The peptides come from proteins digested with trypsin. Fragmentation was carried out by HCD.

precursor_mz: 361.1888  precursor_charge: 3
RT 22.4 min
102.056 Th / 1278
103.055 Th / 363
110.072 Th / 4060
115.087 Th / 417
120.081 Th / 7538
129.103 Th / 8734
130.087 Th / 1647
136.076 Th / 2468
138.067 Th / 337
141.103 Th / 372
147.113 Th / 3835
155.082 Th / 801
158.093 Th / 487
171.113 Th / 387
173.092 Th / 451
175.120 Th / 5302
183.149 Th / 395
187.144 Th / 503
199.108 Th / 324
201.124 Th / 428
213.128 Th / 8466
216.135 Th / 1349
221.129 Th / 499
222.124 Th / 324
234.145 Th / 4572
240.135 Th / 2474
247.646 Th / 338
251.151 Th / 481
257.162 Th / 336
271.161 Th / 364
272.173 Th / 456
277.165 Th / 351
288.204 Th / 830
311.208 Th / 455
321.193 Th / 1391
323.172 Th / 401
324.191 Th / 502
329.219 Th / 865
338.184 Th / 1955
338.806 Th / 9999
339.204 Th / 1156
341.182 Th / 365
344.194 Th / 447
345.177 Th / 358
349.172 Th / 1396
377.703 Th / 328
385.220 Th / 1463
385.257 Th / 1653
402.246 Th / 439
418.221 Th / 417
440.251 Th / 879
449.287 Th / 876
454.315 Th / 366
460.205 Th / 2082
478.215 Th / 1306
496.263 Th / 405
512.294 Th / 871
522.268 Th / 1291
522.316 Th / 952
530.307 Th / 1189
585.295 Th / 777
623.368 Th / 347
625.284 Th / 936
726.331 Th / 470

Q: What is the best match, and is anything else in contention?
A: QKVTFEDSK
Reliability: 99%

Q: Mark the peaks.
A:
y1-H2O 129.103
Imm-F 120.081
y2 234.145
y1 147.113
b2-NH3 240.135
y4-H2O 460.205
y1-NH3 130.087
y3 349.172
y2-H2O 216.135
y4 478.215
Imm-E 102.056
b3-NH3 339.204
y5 625.284
b4-NH3 440.251
int. KVT 329.219
y6 726.331
int. KVT-H2O 311.208
b2 257.162

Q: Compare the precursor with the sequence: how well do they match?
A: We calculate m/z 361.1890, so the error is -0.5 ppm.